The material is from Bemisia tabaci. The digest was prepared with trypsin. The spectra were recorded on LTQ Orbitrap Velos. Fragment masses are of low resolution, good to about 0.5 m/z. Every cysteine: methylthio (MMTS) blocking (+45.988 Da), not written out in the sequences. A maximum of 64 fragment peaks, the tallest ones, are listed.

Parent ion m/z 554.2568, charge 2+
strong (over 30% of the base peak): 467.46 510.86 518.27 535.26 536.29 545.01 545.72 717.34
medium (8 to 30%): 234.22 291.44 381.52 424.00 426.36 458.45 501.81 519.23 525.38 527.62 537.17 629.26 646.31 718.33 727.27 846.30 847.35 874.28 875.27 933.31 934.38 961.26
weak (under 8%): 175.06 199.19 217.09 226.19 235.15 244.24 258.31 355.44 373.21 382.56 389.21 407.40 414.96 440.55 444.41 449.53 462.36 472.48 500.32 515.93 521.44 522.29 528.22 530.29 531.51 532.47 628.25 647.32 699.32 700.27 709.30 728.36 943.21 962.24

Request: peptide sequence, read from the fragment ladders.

The precursor sits at m/z 554.2568 with charge 2+, so the neutral mass is 1106.499 Da.

The y series goes from the C-terminus, and its starting value is water plus a proton (19.018):
y? 518.27: +499.25 = a gap (residues unknown)
y? 646.31: +128.04 = K/Q
y? 717.34: +71.03 = A
y? 846.30: +128.96 = E
y? 933.31: +87.01 = S
MH+ exceeds the last y ion by 174.20, corresponding to a mass that would fit S + S

b ladder, starting at 1.007 for a proton, read from the N-terminus:
b2 175.06: +174.05 = a mass that would fit S + S
b? 727.27: +552.21 = a gap (residues unknown)
b? 874.28: +147.01 = F
b? 961.26: +86.98 = S
MH+ - H2O - last b ion: 128.24 = K/Q

From b 727.27, y 518.27 and the neutral mass: 137.03 = H

These singly charged ions give only part of the sequence: <174.05>SEA(K/Q)HFS(K/Q).

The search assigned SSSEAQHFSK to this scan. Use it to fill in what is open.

SS weighs 174.064, for the gap of 174.05.
The whole peptide comes to 1106.499 Da, against 1106.499 measured.

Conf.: 0.99
Explained peaks:
- 175.06: b2
- 217.09: y2-NH3
- 234.22: y2 or a3
- 244.24: b3-H2O
- 373.21: b4-H2O
- 424.00: y7++
- 467.46: y8++
- 500.32: y4-H2O
- 501.81: y9-H2O++
- 510.86: y9++
- 518.27: y4
- 519.23: y4 iso1
- 545.01: p-H2O++
- 628.25: y5-H2O
- 629.26: y5-NH3
- 646.31: y5
- 647.32: y5 iso1
- 709.30: b7-H2O
- 717.34: y6
- 718.33: y6 iso1
- 727.27: b7
- 728.36: b7 iso1
- 846.30: y7
- 847.35: y7 iso1
- 874.28: b8
- 875.27: b8 iso1
- 933.31: y8
- 934.38: y8 iso1
- 961.26: b9
- 962.24: b9 iso1